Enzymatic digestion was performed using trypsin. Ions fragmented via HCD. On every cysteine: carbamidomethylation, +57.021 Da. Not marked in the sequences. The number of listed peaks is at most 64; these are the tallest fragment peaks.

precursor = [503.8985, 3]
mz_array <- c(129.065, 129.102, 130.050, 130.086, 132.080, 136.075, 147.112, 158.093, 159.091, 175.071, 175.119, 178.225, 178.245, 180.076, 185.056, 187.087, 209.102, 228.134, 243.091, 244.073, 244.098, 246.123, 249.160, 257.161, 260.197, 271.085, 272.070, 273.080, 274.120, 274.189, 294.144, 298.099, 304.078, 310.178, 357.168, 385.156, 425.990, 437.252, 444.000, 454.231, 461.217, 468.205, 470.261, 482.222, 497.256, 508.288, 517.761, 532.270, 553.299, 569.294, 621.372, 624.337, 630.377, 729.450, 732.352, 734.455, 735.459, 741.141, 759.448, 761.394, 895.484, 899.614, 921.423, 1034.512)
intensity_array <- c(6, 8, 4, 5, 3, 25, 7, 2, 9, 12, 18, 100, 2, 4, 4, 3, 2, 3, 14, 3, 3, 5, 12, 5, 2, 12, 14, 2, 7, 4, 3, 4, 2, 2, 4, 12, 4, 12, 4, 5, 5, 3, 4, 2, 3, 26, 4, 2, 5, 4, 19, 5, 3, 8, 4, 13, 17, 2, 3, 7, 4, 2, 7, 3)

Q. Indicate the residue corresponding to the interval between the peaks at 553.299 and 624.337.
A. The match is alanine (A): gap 71.038, residue mass 71.037.

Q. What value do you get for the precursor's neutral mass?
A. Evaluating 3 × (m/z − 1.00728) gives 1508.674 Da.

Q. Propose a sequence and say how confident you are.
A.
#1 DSSWICHAVGSYK, very strong, 99%

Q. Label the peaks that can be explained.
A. immonium Y at 136.075, a2 at 175.071, immonium W at 159.091, y1-H2O at 129.102, y7 at 761.394, y1 at 147.112, y8 at 921.423, y5 at 553.299, y6 at 624.337, y4 at 454.231, y8++ at 461.217, y1-NH3 at 130.086, y9++ at 517.761, b2-H2O at 185.056, y9 at 1034.512, CHAV internal at 468.205, AVG internal at 228.134, y2 at 310.178, ICHA internal at 482.222

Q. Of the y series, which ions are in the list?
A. y1, y2, y4, y5, y6, y7, y8 and y9.

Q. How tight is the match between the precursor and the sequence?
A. Referenced to the computed m/z of 503.8979, the error is +1.2 ppm.

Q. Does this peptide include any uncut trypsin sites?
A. It has none.